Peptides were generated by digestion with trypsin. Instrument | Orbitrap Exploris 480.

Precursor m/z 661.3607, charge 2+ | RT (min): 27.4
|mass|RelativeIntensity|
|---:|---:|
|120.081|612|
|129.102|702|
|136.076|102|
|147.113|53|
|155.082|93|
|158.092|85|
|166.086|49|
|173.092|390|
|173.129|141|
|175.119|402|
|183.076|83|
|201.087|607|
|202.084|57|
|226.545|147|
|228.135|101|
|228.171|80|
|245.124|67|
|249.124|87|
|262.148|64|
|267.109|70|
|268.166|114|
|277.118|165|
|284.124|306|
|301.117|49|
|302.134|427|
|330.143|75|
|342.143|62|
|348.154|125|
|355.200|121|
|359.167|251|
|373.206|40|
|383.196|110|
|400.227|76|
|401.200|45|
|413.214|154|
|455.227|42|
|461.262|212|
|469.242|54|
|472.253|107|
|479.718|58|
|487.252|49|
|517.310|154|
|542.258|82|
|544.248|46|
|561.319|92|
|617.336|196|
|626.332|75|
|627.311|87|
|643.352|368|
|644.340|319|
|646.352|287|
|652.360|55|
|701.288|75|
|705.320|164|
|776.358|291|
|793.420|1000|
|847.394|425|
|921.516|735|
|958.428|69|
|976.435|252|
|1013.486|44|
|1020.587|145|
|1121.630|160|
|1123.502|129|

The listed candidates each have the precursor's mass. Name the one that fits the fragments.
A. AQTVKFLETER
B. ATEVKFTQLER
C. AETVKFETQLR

C fits best. Matched b and y ions stand at 2 for A, 9 for B and 12 for C.

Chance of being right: 99%
Peaks accounted for:
793.42 → y6
921.52 → y7
120.08 → imm(F)
201.09 → b2
302.13 → b3
175.12 → y1
173.09 → a2
284.12 → b3-18
646.35 → y5
461.26 → y7^2+
277.12 → internal-FE
1121.63 → y9
517.31 → y4
1020.59 → y8
383.20 → b4-18
561.32 → y9^2+
249.12 → internal-FE-28
158.09 → y1-17
183.08 → b2-18
228.17 → internal-VK
652.36 → parent-18^2+
401.20 → b4
373.21 → a4